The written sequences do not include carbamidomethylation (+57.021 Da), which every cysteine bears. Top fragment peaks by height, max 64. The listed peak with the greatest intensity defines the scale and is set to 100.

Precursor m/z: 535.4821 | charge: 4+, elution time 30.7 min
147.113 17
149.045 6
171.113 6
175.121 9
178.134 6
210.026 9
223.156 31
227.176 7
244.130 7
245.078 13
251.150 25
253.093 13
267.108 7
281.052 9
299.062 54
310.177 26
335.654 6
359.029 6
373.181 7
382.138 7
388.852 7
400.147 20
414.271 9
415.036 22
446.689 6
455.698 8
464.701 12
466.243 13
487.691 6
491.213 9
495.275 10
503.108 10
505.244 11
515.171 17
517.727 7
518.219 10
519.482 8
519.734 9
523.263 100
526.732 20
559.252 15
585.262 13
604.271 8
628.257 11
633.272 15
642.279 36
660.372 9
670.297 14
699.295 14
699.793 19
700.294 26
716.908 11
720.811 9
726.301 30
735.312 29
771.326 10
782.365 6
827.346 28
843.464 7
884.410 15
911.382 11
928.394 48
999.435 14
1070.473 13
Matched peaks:
523.263,b6
642.279,y11++
223.156,a2
726.301,y13-H2O++
735.312,y13++
700.294,y12++ M+1
251.150,b2
400.147,y3
699.793,y12++
515.171,y4
633.272,y11-H2O++
670.297,b7
699.295,y6
245.078,y2-H2O
253.093,int. DH
466.243,b5
628.257,y5
911.382,y8
720.811,b14++
519.734,prec-CH4SO++++ M+1
519.482,prec-CH4SO++++
373.181,int. DTR
382.138,y3-H2O
267.108,int. HE
335.654,b7++
171.113,int. IG
Rank 1: HIGTGGM(+15.99)ADTRDPDALDHED
Confidence in the match: 99%
Formula: C85H131N27O36S | Theoretical neutral mass: 2137.8971 Da | Explained intensity: 50% | Bonds covered: 11 of 19 | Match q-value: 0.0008 | Termini: one end was not made by the enzyme | Residues whose order the peaks leave open: H1-I2, G3-G5, T10-D12, P13-D14, H18-D20

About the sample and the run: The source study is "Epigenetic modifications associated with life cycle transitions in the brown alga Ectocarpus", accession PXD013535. Organism(s): Ectocarpus siliculosus. Recorded for this sample: strain: Ec32; material: histones from isolated nuclei; extract: acid-extracted histones, SDS-PAGE gel band, protease digest. The proteins underwent trypsin digestion. Acquired on Q Exactive HF-X with HCD.